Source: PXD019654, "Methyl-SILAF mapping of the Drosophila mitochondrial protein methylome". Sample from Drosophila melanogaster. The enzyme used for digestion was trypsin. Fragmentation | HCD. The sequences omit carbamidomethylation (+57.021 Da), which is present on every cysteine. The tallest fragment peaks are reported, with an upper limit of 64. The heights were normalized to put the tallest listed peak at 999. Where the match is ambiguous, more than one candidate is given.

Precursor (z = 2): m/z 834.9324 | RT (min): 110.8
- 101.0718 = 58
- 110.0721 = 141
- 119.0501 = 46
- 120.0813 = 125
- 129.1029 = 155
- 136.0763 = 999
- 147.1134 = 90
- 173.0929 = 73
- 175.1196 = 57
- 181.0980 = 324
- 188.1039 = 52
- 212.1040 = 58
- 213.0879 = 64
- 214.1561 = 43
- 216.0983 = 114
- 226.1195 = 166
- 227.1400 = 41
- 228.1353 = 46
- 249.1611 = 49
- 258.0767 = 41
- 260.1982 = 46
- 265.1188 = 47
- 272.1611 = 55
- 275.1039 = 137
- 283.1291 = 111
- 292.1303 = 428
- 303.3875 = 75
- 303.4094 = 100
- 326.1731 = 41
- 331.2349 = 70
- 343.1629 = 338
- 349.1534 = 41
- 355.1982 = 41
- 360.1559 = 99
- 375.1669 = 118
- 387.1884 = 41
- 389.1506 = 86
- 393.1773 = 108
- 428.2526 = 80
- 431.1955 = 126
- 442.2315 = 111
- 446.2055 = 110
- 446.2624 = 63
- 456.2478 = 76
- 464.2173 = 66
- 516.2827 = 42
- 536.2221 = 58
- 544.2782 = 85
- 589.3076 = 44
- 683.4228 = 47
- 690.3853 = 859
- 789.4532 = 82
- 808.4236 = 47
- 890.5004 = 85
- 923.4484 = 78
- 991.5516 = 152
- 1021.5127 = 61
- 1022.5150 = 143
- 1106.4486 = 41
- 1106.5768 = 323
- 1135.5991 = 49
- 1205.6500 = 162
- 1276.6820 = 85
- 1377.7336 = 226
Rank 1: YQTAVDTTVPFDALK
Est. probability: 0.99
Mods: none
Formula: C76H117N17O25
Monoisotopic mass: 1667.8407 Da
Intensity explained: 64%
Source protein: Large ribosomal subunit protein mL50 (mRpL50, Q9V3E3)
Precursor neutral mass: 1667.850 Da
Termini: one end was not made by the enzyme
Residues whose order the peaks leave open: Y1-Q2, P10-F11
Peak annotations:
Q immonium: 101.0718
F immonium: 120.0813
y1-H2O: 129.1029
Y immonium: 136.0763
y1: 147.1134
int(TA): 173.0929
y2: 260.1982
int(TAV): 272.1611
b2-NH3: 275.1039
b2: 292.1303
y3: 331.2349
int(PFD): 360.1559
b3-H2O: 375.1669
int(TAVD): 387.1884
b3: 393.1773
y4-H2O: 428.2526
int(PFDA): 431.1955
b4-H2O: 446.2055
y4: 446.2624
b4: 464.2173
int(PFDAL): 544.2782
y6: 690.3853
y7: 789.4532
y8: 890.5004
y9: 991.5516
y10: 1106.5768
y11: 1205.6500
y12: 1276.6820
y13: 1377.7336